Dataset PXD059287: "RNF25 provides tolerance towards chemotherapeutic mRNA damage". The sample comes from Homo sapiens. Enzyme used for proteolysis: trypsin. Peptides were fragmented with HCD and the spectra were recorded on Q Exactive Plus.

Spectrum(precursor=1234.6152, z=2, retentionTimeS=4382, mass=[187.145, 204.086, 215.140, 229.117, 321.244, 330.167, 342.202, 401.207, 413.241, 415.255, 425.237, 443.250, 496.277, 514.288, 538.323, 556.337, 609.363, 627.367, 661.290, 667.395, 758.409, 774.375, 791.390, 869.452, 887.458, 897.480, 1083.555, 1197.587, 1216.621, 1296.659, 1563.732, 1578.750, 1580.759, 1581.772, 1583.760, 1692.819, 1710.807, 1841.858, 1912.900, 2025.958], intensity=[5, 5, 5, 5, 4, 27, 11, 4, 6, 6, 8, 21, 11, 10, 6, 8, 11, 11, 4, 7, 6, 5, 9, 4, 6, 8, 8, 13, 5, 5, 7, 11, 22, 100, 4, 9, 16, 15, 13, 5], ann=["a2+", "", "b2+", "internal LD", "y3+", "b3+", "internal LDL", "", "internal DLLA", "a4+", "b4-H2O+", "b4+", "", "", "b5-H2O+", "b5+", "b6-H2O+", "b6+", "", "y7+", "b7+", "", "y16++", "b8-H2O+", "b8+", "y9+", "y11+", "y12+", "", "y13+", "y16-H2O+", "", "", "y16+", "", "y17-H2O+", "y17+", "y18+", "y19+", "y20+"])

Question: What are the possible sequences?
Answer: TLDLLAMEPGMVNGETESSTAGLK(+4.03) 0.99

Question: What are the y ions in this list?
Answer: y3, y7, y9, y11, y12, y13, y16, y17, y18, y19 and y20.

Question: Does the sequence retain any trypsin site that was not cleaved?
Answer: Zero.